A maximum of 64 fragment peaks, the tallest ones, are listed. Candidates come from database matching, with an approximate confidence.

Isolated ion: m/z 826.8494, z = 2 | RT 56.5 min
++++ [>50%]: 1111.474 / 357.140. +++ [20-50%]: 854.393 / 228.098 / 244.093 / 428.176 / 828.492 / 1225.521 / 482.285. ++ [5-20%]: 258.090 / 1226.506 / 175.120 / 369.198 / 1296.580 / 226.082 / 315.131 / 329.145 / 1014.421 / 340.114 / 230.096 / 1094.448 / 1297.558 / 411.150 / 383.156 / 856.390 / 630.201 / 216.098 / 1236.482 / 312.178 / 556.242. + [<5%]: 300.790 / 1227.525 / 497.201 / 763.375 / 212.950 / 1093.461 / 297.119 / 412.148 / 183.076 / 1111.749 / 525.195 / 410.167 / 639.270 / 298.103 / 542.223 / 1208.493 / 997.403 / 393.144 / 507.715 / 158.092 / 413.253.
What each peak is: 175.12: y1; 312.18: y2; 369.20: y3; 482.29: y4; 854.39: y7; 1014.42: y8; 507.72: y8^2; 1111.47: y9; 556.24: y9^2; 1225.52: y10; 228.10: b2; 357.14: b3; 428.18: b4; 542.22: b5; 639.27: b6; 158.09: y1-NH3; 997.40: y8-NH3; 1093.46: y9-H2O; 1094.45: y9-NH3; 1208.49: y10-NH3; 340.11: b3-NH3; 410.17: b4-H2O; 411.15: b4-NH3; 525.20: b5-NH3; 329.15: a3; 216.10: NE-CO internal; 226.08: NE-H2O internal; 230.10: PC[Carbamidomethyl]-CO internal; 244.09: NE internal; 258.09: PC[Carbamidomethyl] internal; 297.12: NEA-H2O internal; 315.13: NEA internal; 630.20: PC[Carbamidomethyl]PC[Carbamidomethyl]D internal
Match: [Acetyl]-ANEANPC[Carbamidomethyl]PC[Carbamidomethyl]DIGHR
Match probability: 0.99
Mods: acetylation on the N-terminus, carbamidomethylation on C7 and carbamidomethylation on C9
Elemental formula: C65H101N23O24S2
Monoisotopic mass: 1651.6831 Da
Source protein: Carboxymethylenebutenolidase homolog (Cmbl, Q7TP52)
Position in protein: 2-15

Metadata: The biological material was derived from Rattus norvegicus. Enzyme used for proteolysis: trypsin. Mass spectrometer: Q Exactive. Fragmentation method: HCD.